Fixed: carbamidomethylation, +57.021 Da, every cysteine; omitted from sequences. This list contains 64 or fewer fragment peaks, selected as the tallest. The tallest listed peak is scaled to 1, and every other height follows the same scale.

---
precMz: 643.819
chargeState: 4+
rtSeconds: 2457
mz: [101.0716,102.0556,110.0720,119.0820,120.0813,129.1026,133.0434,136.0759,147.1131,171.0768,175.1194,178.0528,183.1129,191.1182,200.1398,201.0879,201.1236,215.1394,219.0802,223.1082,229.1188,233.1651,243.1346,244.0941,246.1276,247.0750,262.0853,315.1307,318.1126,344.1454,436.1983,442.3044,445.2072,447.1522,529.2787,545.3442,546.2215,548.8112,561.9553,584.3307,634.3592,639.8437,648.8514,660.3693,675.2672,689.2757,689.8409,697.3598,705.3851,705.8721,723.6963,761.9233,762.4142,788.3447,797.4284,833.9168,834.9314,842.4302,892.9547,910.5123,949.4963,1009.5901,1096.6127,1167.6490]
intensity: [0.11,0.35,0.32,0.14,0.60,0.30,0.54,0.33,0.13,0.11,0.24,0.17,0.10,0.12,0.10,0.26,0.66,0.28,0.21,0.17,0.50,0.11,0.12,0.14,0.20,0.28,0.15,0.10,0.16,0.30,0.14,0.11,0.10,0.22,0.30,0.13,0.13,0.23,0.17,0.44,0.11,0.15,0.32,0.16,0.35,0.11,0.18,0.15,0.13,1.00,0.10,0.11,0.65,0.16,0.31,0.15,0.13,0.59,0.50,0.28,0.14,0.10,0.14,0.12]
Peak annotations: y1+ +R (175.1194), y4+ +LKE (545.3442), y5+ +N(deam) (660.3693), y6+ +H (797.4284), y7+ +L (910.5123), y8+ +V (1009.5901), y9+ +S (1096.6127), y9++ (548.8112), y10+ +A (1167.6490), y10++ (584.3307), y11++ +E (648.8514), y12++ +N (705.8721), y13++ +L (762.4142), y14++ +C (842.4302), y14+++ (561.9553), y15++ +T (892.9547), y16++ +L (949.4963), b2+ +VE (229.1188), b3+ +D (344.1454), b5+ +MA (546.2215), b6+ +E (675.2672), b7+ +L (788.3447), y11-H2O++ (639.8437), y12-NH3++ (697.3598), y14-NH3++ (833.9168), a2+ (201.1236), int(AE) (201.0879), int(LT) (215.1394), int(DM-CO) (219.0802), int(EL) (243.1346), int(NE) (244.0941), int(DM) (247.0750), int(TC) (262.0853), int(NEA) (315.1307), int(DMA) (318.1126), int(EDMA) (447.1522), immonium E (102.0556), immonium H (110.0720), immonium C(cam) (133.0434)
Proposed peptide: VEDMAELTCLNEASVLHN(deam)LKER
P(correct): 0.99
PTMs: deamidation on N18
Elemental formula: C107H178N30O39S2
Monoisotopic mass: 2571.2309 Da
Matched intensity: 73%
From protein: Myosin-9 (MYH9, P35579)
Location: 83-104
Taxon: Homo sapiens
Precursor neutral mass: 2571.247 Da
Residues whose order the peaks leave open: V1-E2, M4-A5, L19-E21

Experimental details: Organism of origin: Homo sapiens. Conditions of this sample: strain: HUVEC; material: endothelial cell lysate immunoprecipitate; treatment: untreated; time: 0 min; method: nanoLC-MS/MS Q Exactive, label-free DDA. Enzyme used for proteolysis: trypsin. The method of fragmentation was HCD.